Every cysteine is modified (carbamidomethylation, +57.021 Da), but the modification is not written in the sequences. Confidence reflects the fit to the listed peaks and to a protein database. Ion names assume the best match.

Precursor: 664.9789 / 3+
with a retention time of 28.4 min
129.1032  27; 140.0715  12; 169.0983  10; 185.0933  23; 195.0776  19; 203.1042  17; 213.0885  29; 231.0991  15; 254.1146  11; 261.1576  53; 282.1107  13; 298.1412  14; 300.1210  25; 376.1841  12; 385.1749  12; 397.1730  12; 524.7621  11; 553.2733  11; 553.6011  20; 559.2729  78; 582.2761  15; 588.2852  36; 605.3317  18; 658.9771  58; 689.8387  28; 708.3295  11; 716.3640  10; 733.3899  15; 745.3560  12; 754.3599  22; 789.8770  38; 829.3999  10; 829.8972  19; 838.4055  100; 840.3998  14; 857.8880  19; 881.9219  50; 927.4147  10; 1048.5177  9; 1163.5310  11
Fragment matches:
129.1032,y1-H2O+
169.0983,int PA
185.0933,int SP
203.1042,a2+
213.0885,b2-H2O+
231.0991,b2+
261.1576,y2+
298.1412,int PAE
300.1210,b3-H2O+
376.1841,y3+
385.1749,int SPAE
397.1730,b4-H2O+
524.7621,y8++
559.2729,y14+++
582.2761,y9++
588.2852,y15+++
605.3317,y5+
658.9771,precursor-H2O+++
689.8387,y11++
716.3640,y6-NH3+
733.3899,y6+
745.3560,y12-H2O++
754.3599,y12++
789.8770,y13++
829.3999,y14-H2O++
829.8972,y14-NH3++
838.4055,y14++
857.8880,b15-H2O++
881.9219,y15++
927.4147,b9-H2O+
1048.5177,y8+
1163.5310,y9+
Candidate peptides:
  ETSPAESKDWEQTKDNK - 0.99
Modifications: none | Molecular formula: C83H129N23O34 | Matched intensity: 88% | Bond coverage: 11 of 16 | Taxon: Homo sapiens | Residues the ladder does not order: E1-T2, S7-K8, W10-E11, T13-K14, N16-K17

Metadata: The biological source of the sample is Homo sapiens. Proteolytic enzyme: trypsin. MS/MS fragmentation: HCD.